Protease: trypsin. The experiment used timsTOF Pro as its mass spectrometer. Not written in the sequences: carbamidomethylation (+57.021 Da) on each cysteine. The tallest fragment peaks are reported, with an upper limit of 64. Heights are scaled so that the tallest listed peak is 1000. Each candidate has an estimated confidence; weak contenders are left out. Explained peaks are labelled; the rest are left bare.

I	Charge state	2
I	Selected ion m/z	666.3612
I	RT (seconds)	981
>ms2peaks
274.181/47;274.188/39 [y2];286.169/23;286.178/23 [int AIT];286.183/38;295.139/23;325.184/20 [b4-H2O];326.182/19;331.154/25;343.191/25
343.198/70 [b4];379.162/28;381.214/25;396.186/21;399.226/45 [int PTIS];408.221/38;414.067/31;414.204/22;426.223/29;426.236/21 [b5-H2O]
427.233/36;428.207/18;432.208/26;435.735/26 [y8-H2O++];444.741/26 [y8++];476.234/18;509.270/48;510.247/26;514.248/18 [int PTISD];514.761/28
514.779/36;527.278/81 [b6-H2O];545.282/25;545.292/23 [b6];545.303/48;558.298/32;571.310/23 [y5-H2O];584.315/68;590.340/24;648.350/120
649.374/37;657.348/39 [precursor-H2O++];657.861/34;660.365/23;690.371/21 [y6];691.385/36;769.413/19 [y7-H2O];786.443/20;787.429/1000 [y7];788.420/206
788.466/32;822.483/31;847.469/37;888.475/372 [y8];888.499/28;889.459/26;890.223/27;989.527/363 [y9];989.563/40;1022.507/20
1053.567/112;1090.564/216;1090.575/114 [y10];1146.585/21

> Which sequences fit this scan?
GAITTTPTISDVR
Probability: 99%

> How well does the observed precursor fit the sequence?
The mass error is -1.0 ppm, as the calculated m/z is 666.3619.